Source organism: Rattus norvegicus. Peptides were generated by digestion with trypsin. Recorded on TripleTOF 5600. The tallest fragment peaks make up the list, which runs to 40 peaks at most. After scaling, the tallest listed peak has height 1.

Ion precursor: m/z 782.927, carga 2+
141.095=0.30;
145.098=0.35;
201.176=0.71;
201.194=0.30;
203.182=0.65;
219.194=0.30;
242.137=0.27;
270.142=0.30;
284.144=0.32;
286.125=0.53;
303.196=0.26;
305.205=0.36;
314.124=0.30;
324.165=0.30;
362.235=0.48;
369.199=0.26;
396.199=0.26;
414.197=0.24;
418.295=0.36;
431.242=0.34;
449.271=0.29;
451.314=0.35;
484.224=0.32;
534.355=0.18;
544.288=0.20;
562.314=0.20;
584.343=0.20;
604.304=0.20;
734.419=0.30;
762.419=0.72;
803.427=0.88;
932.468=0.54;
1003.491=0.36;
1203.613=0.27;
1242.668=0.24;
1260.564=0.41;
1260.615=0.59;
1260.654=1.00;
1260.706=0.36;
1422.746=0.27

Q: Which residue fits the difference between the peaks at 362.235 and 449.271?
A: A gap of 87.036 fits serine (S), residue mass 87.032.

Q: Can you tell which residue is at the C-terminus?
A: Arginine [R].

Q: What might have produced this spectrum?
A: [iTRAQ8plex]-GSLAEMAGLQAGR
Reliability: 99%
Other candidates: none

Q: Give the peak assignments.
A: 803.427 (y8) | 762.419 (b5) | 932.468 (y9) | 362.235 (b1) | 1003.491 (y10) | 431.242 (y4) | 449.271 (b2) | 1203.613 (y12) | 534.355 (a3)

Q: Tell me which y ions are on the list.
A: y4, y8, y9, y10 and y12.

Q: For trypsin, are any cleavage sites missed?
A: None were missed.